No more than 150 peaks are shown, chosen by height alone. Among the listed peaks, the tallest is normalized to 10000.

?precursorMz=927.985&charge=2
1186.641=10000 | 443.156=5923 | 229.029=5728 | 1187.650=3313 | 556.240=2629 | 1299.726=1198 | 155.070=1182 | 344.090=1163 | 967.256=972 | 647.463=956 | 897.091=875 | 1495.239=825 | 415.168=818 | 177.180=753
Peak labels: 1186.641: y11 | 1299.726: y12 +I | 344.090: b3 +C(+39.99)AE | 443.156: b4 +V | 556.240: b5 +I | 1187.650: y11 13C
Interpretation: C(+39.99)AEVIIPLLSSVNVSDR - 40%

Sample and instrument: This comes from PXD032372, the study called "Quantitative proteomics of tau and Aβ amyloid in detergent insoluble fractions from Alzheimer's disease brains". The sample comes from Homo sapiens. Sarkosyl-insoluble pellets from frontal cortex of Alzheimer's disease brains were analysed by quantitative proteomics to measure amyloid-beta and tau peptides and their modifications. All runs are from AD brains; there is no control group. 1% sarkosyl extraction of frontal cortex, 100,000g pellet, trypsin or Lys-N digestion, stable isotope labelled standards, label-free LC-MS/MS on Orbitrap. Proteolysis was carried out with trypsin. Mass spectrometer Orbitrap Eclipse, fragmentation HCD.